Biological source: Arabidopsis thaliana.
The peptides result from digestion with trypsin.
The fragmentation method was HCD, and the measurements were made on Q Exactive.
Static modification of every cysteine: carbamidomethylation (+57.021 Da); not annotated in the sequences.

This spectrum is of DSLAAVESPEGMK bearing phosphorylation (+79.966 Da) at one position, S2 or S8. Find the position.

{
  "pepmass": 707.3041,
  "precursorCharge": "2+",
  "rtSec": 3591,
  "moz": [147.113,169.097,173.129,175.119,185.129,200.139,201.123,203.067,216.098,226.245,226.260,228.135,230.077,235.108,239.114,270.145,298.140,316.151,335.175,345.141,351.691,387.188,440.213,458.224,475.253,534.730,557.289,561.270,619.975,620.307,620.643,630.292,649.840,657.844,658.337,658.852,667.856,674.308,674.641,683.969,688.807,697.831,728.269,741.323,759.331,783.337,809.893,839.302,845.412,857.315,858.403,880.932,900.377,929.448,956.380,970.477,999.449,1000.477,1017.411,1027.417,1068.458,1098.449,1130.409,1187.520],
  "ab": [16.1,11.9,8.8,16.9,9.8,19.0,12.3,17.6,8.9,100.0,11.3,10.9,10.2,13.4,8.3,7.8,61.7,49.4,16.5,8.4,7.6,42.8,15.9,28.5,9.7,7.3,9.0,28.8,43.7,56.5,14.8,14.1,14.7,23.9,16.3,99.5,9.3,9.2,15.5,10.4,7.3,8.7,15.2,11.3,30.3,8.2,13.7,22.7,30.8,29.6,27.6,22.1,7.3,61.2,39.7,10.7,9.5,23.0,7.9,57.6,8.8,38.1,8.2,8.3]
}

Site assignment: S8 (DSLAAVES[Phospho]PEGMK). The signal assigned to b3 at 316.151, b4 at 387.188 and y9 at 1027.417 is compatible with S8 and not with S2.

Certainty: 99%
Explained peaks: 298.14 [b3-H2O]; 929.45 [y9-H3PO4]; 1027.42 [y9]; 316.15 [b3]; 387.19 [b4]; 956.38 [y8]; 1098.45 [y10]; 759.33 [y7-H3PO4]; 857.32 [y7]; 561.27 [y5]; 458.22 [b5]; 858.40 [y8-H3PO4]; 1000.48 [y10-H3PO4]; 839.30 [y7-H2O]; 203.07 [b2]; 335.18 [y3]; 147.11 [y1]; 440.21 [b5-H2O]; 728.27 [y6]; 630.29 [y6-H3PO4]; 201.12 [int. SL]; 185.13 [int. LA]; 557.29 [b6]; 173.13 [int. SL-CO]